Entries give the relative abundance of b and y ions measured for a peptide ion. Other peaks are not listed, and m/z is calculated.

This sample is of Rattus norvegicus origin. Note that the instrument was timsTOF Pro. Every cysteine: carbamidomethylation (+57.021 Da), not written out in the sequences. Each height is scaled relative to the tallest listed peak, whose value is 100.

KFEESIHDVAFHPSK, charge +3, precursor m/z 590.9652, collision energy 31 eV
331.198	35	y3
436.219	7	b7(2+)
468.257	30	y4
493.733	100	b8(2+)
519.262	55	y9(2+)
543.267	54	b9(2+)
578.785	46	b10(2+)
615.325	38	y5
619.320	32	y11(2+)
621.288	25	b5
652.320	92	b11(2+)
686.362	48	y6
720.849	92	b12(2+)
734.372	39	b6
748.362	49	y13(2+)
769.375	58	b13(2+)
785.430	65	y7
812.891	57	b14(2+)
821.897	63	y14(2+)
871.431	30	b7
900.457	23	y8
1037.516	34	y9
1150.600	43	y10

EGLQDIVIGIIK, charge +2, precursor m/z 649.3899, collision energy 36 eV
260.197	58	y2
428.214	40	b4
430.302	48	y4
543.241	34	b5
543.386	89	y5
642.455	57	y6
656.325	8	b6
755.393	20	b7
755.539	42	y7
868.477	32	b8
870.566	100	y8
998.624	42	y9

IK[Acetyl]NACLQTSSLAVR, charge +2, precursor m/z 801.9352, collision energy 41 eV
274.187	41	y2
284.197	92	b2
345.224	30	y3
398.240	59	b3
458.309	36	y4
469.277	76	b4
545.341	43	y5
629.308	53	b5
632.373	54	y6
733.420	100	y7
742.392	38	b6
861.479	87	y8
870.450	30	b7
974.563	39	y9
1058.530	14	b9
1134.594	38	y10
1145.562	28	b10
1205.631	36	y11
1319.674	72	y12

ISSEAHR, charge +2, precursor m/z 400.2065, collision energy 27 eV
312.178	50	y2
383.215	83	y3
512.258	25	y4
599.290	46	y5
686.322	100	y6